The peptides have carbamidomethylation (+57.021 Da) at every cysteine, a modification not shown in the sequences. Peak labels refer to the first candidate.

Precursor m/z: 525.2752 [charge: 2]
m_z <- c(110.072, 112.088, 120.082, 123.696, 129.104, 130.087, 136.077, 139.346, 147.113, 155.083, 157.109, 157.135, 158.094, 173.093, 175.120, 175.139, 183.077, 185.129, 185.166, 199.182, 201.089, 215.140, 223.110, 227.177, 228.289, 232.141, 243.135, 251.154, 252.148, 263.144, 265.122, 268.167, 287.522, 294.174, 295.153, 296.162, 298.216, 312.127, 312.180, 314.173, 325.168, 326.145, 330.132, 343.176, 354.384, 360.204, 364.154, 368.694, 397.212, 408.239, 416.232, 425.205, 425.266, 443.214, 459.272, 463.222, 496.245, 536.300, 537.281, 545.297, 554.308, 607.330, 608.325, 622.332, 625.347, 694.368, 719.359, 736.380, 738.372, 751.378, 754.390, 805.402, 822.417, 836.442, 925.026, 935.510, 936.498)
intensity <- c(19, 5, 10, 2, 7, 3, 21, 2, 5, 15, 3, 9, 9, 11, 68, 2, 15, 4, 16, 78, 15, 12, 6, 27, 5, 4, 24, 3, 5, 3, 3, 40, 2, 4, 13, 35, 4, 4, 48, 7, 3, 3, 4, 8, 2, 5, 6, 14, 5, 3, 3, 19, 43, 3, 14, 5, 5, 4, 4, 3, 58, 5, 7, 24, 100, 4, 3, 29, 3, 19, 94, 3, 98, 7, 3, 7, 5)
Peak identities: 110.072: immonium H | 112.088: immonium R-NH3 | 155.083: a(2) | 157.109: y(1)-H2O | 157.135: int. AI-CO | 158.094: y(1)-NH3 | 173.093: int. EA-CO | 175.120: y(1) | 183.077: b(2) | 185.129: int. AI | 201.089: int. EA | 215.140: int. IE-CO | 243.135: int. IE | 251.154: int. IH | 268.167: a(3) | 295.153: y(2)-NH3 | 296.162: b(3) | 312.180: y(2) | 314.173: int. AIE | 330.132: int. EAE | 368.694: y(6)-H2O²⁺ | 397.212: a(4) | 408.239: y(3)-NH3 | 425.205: b(4) | 425.266: y(3) | 443.214: int. IEAE | 496.245: b(5) | 536.300: y(4)-H2O | 537.281: y(4)-NH3 | 554.308: y(4) | 607.330: y(5)-H2O | 608.325: y(5)-NH3 | 625.347: y(5) | 736.380: y(6)-H2O | 738.372: b(7) | 754.390: y(6)
Ranking:
#1 (-17.03)-QAIEAEIHR (99%)
Modified residues: cyclisation to pyroglutamate on the N-terminus
Intensity explained: 64%
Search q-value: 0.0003
Protein's organism: Bombyx mori

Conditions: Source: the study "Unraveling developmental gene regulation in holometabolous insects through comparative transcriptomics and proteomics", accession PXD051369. The sample originates from Bombyx mori. Recorded for this sample: material: whole animal; time: egg, freshly laid (white); stage: egg. Proteins were subjected to digestion with trypsin. The measurements used Orbitrap Exploris 480 as the mass spectrometer and HCD for fragmentation.